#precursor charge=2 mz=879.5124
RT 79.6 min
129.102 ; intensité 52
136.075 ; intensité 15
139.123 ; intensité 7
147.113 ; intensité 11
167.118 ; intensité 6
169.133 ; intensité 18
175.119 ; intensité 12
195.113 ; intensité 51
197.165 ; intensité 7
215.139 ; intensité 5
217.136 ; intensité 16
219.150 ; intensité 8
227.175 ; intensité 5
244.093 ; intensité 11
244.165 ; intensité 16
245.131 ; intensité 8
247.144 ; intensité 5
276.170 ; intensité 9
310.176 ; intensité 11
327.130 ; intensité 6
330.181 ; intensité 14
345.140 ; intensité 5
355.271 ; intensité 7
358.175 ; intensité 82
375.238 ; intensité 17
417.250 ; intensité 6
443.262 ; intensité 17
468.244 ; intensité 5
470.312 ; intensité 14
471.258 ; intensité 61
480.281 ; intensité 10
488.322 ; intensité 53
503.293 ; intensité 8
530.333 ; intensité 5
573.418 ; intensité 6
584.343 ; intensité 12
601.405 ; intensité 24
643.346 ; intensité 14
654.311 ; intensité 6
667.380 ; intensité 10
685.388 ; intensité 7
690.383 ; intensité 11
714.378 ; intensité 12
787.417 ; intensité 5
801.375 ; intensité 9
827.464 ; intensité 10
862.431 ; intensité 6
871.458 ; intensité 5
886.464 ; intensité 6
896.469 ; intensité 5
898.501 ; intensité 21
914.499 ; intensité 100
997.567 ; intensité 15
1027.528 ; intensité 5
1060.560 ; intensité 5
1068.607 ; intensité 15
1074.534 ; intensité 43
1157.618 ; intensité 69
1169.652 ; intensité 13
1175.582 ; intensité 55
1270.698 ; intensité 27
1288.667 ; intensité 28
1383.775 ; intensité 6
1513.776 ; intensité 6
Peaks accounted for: 147.11 (y1) | 244.17 (y2) | 690.38 (y6) | 1060.56 (y10) | 1157.62 (y11) | 1270.70 (y12) | 1383.78 (y13) | 247.14 (b2) | 375.24 (b3) | 488.32 (b4) | 601.41 (b5) | 129.10 (y1-H2O) | 886.46 (y8-H2O) | 470.31 (b4-H2O) | 219.15 (a2) | 355.27 (internal KII) | 468.24 (internal PGVVD)
Plausible peptides:
1. VFKIIPGVVDGEFLPK [99%]
Modified residues: none
Molecular formula: C86H136N18O21
Monoisotopic mass: 1757.0127 Da
Precursor error: -1.4 ppm
Intensity explained: 30%
Cleavages seen: 8 of 15
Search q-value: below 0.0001
Precursor neutral mass: 1757.010 Da
Stretches of unproven order: V1-F2, G7-D10, G11-L14

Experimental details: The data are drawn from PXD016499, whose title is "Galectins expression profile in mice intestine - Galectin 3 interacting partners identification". organism=Mus musculus. Sample conditions: strain: C57BL/6; material: jejunum enterocytes. Enzyme: trypsin. Fragmentation = HCD.